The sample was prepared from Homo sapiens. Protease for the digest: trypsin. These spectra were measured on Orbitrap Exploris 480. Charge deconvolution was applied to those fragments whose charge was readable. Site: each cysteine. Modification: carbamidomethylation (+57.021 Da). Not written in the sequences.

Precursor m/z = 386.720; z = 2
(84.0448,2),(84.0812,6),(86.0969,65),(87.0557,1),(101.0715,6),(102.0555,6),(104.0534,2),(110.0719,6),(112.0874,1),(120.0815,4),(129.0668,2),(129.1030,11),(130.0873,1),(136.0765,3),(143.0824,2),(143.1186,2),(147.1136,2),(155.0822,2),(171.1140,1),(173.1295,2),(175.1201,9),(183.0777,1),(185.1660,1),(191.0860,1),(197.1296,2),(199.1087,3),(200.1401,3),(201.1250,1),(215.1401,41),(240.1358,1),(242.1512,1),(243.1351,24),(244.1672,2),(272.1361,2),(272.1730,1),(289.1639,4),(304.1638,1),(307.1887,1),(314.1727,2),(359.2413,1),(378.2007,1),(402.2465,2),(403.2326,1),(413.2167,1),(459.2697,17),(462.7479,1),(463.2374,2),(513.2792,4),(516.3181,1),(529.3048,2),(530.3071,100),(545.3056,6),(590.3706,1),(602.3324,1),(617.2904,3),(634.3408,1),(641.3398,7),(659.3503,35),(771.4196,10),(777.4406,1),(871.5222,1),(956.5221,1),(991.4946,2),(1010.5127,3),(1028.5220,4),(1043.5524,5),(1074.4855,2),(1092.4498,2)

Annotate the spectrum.
530.3071 y5; 86.0969 imm L/I; 215.1401 a2; 659.3503 y6; 243.1351 b2; 459.2697 y4; 175.1201 y1; 641.3398 y6-H2O; 101.0715 int AG-CO; 102.0555 imm E; 513.2792 y5-NH3; 289.1639 y2; 272.1361 y2-NH3; 84.0448 imm E-H2O; 129.0668 int AG; 143.1186 int GL-CO; 402.2465 y3; 314.1727 b3; 87.0557 imm N; 242.1512 int AGL; 171.1140 int GL; 112.0874 imm R-NH3

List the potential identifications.
LEAGLNR
Est. probability: 99%
Lower-ranked matches: none found

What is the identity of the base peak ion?
That's y5 at m/z 530.3071, in other words the last 5 residues (AGLNR), charge 1+.

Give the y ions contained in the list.
y1, y2, y3, y4, y5 and y6.

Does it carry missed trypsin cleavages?
None.

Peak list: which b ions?
b2 and b3.